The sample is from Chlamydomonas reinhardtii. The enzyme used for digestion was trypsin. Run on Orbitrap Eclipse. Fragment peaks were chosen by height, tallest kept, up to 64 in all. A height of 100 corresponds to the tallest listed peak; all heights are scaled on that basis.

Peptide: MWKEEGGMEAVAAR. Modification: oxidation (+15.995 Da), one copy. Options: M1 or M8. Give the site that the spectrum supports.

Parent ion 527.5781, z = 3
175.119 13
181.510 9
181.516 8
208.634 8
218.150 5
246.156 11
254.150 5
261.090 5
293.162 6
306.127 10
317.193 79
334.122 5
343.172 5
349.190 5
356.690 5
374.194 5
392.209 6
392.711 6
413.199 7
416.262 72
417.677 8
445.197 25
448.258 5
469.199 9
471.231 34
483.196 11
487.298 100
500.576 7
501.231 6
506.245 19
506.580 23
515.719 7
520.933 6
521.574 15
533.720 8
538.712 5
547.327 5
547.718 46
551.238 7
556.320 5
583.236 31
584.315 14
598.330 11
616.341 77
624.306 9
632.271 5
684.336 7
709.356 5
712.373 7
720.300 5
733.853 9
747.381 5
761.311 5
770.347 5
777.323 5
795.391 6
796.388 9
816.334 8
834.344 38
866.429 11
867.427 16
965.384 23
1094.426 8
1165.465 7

M1 bears the modification, and the peptide is M[+15.9949]WKEEGGMEAVAAR. M1 accounts for b7++ at 417.677, y12++ at 624.306 and b7 at 834.344, which M8 cannot do.

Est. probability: 99%
Peak assignments: [(175.119, "y1"), (246.156, "y2"), (317.193, "y3"), (416.262, "y4"), (208.634, "y4++"), (487.298, "y5"), (616.341, "y6"), (747.381, "y7"), (374.194, "y7++"), (624.306, "y12++"), (334.122, "b2"), (720.300, "b5"), (777.323, "b6"), (834.344, "b7"), (417.677, "b7++"), (965.384, "b8"), (483.196, "b8++"), (1094.426, "b9"), (547.718, "b9++"), (1165.465, "b10"), (583.236, "b10++"), (598.330, "y6-H2O"), (770.347, "b7-CH4SO"), (816.334, "b7-H2O"), (538.712, "b9-H2O++"), (306.127, "a2"), (506.245, "precursor-CH4SO+++"), (521.574, "precursor-H2O+++"), (261.090, "int(ME)"), (506.580, "precursor-CH4SO+++ 13C")]
Probable co-eluting peptide: RADQLQASC[+57.0215]VVMAK (3+), giving y2 218.150, b3 343.172, y3 349.190, y4 448.258, b4 471.231, y5 547.327, b5 584.315, b6 712.373